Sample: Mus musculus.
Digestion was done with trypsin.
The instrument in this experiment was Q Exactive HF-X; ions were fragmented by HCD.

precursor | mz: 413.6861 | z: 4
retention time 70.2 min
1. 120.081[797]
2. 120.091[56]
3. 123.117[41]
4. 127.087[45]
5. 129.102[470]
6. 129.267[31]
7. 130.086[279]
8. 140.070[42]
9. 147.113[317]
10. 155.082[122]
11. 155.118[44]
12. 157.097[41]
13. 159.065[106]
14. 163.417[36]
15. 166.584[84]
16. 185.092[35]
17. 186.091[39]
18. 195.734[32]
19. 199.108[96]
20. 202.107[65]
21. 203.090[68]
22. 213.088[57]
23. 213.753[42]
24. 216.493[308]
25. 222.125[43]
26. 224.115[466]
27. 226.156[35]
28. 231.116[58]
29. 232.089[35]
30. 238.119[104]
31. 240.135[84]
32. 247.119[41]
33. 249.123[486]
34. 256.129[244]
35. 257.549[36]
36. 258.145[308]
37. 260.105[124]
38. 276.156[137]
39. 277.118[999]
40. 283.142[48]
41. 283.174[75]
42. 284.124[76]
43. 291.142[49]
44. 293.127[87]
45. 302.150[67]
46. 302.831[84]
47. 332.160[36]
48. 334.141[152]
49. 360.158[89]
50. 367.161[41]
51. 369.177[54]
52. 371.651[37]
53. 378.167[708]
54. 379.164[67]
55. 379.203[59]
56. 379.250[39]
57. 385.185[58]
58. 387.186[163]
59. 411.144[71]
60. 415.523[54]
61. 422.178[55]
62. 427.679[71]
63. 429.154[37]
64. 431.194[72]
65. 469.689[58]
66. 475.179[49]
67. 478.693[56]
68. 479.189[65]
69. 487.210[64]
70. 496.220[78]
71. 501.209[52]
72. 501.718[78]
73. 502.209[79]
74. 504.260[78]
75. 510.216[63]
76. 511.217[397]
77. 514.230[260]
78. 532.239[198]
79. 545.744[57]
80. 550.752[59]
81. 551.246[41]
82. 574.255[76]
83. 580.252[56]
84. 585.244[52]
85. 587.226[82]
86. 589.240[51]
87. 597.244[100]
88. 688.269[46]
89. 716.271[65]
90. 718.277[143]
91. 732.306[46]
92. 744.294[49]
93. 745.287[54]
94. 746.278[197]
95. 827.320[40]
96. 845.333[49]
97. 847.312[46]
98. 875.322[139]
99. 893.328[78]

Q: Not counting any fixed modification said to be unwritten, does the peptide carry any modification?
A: Yes, record cyclisation to pyroglutamate on the N-terminus.

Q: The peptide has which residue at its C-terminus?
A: Lysine [K].

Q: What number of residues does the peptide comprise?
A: Residues: 13.

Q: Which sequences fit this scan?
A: [Gln->pyro-Glu]-QKEQQEYMEAQEK
Est. probability: 0.95
Alternatives: -

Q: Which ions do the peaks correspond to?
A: y1-H2O+ (129.102); y1-NH3+ (130.086); y1+ (147.113); b3++ (185.092); b2-H2O+ (222.125); b2+ (240.135); b4++ (249.123); y2-H2O+ (258.145); y2+ (276.156); b3+ (369.177); y3-NH3+ (387.186); y8++ (514.230); prec+++ (551.246); b9++ (589.240)

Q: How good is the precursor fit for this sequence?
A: Calculated m/z: 413.6872; error: -2.6 ppm.